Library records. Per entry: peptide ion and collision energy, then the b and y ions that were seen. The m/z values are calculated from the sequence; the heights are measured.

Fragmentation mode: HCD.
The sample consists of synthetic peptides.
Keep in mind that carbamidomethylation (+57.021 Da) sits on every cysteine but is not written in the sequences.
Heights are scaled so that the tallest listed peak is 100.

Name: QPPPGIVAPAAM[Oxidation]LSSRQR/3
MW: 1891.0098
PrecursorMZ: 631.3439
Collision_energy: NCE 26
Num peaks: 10
226.119 1 b2
323.171 1 b3
546.311 1 y4
566.798 5 y10(2+)
602.317 26 y11(2+)
651.851 40 y12(2+)
708.393 8 y13(2+)
736.904 12 y14(2+)
785.430 45 y15(2+)
833.956 100 y16(2+)

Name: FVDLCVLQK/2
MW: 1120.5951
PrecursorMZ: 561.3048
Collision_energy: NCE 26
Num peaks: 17
147.113 4 y1
247.144 25 b2
275.171 4 y2
362.171 15 b3
380.723 1 y6(2+)
388.255 6 y3
438.236 1 y7(2+)
475.255 2 b4
487.324 4 y4
487.771 1 y8(2+)
635.286 1 b5
647.354 15 y5
734.354 2 b6
760.439 12 y6
847.438 1 b7
875.466 100 y7
974.534 7 y8

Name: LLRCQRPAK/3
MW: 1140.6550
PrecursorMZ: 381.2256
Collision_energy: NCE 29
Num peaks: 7
147.113 26 y1
218.150 5 y2
414.237 26 b6(2+)
458.251 17 y7(2+)
462.763 14 b7(2+)
498.282 44 b8(2+)
514.793 100 y8(2+)

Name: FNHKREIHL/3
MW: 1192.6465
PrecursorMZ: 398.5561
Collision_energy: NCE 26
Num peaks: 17
132.102 23 y1
262.119 8 b2
269.161 13 y2
334.198 6 y5(2+)
382.245 3 y3
398.245 21 y6(2+)
399.178 3 b3
406.712 4 b6(2+)
463.254 4 b7(2+)
466.775 69 y7(2+)
511.287 2 y4
523.796 93 y8(2+)
531.783 100 b8(2+)
667.389 3 y5
795.484 6 y6
812.416 1 b6
925.500 3 b7

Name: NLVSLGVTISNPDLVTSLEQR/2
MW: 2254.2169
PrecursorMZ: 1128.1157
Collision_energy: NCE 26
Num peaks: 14
175.119 7 y1
228.134 12 b2
303.178 9 y2
327.203 12 b3
584.340 10 b6
733.384 34 y6
1157.616 85 y10
1271.659 39 y11
1358.691 100 y12
1471.775 38 y13
1572.823 73 y14
1671.891 9 y15
1728.913 40 y16
1929.029 10 y18